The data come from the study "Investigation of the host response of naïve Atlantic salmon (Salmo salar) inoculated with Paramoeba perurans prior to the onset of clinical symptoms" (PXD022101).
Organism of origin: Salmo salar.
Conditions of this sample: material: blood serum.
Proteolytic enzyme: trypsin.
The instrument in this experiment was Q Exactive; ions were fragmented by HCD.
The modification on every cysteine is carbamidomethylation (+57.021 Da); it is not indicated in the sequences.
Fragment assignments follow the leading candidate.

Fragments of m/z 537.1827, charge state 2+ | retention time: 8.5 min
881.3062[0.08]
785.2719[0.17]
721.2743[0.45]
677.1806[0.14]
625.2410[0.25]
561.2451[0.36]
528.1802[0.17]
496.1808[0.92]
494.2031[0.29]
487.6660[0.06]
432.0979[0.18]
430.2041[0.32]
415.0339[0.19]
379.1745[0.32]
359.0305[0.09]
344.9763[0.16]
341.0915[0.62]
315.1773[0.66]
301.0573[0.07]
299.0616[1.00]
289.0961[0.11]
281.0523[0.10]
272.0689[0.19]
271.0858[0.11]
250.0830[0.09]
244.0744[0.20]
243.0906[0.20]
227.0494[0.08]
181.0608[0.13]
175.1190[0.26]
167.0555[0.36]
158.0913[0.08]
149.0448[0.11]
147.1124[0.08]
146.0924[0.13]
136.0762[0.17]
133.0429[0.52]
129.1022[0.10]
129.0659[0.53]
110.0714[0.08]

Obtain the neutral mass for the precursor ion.
1072.351 Da, obtained as 2 × (m/z − 1.00728).

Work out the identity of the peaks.
175.12	y1+
379.17	y3+
494.20	y4+
625.24	y5+
785.27	y6+
289.10	b2+
158.09	y1-NH3+
315.18	y3-CH4SO+
430.20	y4-CH4SO+
561.25	y5-CH4SO+
721.27	y6-CH4SO+
881.31	y7-CH4SO+
271.09	b2-H2O+
272.07	b2-NH3+
432.10	b3-NH3+
677.18	b5-H2O+
528.18	p-H2O++
133.04	imm. C(cam)

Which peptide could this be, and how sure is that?
QCCMDGM[+15.9949]R (0.99)

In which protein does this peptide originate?
Complement C3 isoform X1 (LOC106564830, A0A1S3L7F1), residues 684 to 691 (shared; other genes: 1).

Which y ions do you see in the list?
y1, y3, y4, y5 and y6.

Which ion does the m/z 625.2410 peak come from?
That peak, m/z 625.2410, is y5+: the last 5 residues (MDGMR), charge 1+.

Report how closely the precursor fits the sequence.
From the calculated m/z, 537.1852, an error of -4.6 ppm follows.